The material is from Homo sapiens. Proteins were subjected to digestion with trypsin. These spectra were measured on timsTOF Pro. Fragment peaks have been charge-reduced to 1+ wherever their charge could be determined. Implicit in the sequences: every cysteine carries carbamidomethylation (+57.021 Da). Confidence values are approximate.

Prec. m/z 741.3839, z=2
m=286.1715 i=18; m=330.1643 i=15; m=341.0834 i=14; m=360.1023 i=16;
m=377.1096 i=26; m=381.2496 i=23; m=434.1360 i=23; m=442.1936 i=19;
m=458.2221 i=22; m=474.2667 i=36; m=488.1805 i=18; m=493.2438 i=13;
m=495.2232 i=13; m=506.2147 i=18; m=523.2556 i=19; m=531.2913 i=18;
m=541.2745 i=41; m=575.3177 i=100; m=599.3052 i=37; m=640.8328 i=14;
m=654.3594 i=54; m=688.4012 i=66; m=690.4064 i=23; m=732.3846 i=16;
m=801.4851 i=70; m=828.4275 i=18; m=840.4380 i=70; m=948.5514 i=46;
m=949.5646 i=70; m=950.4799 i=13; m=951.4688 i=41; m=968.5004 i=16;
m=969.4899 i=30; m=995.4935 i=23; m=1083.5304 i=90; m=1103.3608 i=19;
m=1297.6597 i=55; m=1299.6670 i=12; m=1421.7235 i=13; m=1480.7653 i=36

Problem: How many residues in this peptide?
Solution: Length: 12 residues.

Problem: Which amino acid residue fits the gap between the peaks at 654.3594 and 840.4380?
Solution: A residue mass of 186.0793, that of tryptophan (W), matches the observed gap of 186.0786.

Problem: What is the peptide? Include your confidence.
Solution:
- ALTLDQWLEQHK (confidence 90%)

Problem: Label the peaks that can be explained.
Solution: 330.16 is TLD internal, 381.25 is b4-H2O, 541.27 is y4, 654.36 is y5, 732.38 is prec-H2O++, 828.43 is b7, 840.44 is y6, 950.48 is y7-H2O, 951.47 is y7-NH3, 968.50 is y7, 1083.53 is y8, 1297.66 is y10

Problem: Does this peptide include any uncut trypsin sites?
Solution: Missed cleavages: none.

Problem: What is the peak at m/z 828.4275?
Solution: m/z 828.4275 is due to b7, that is, the first 7 residues (ALTLDQW), charge 1+.

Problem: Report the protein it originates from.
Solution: NmrA-like family domain-containing protein 1 (NMRAL1, Q9HBL8), residues 282 to 293.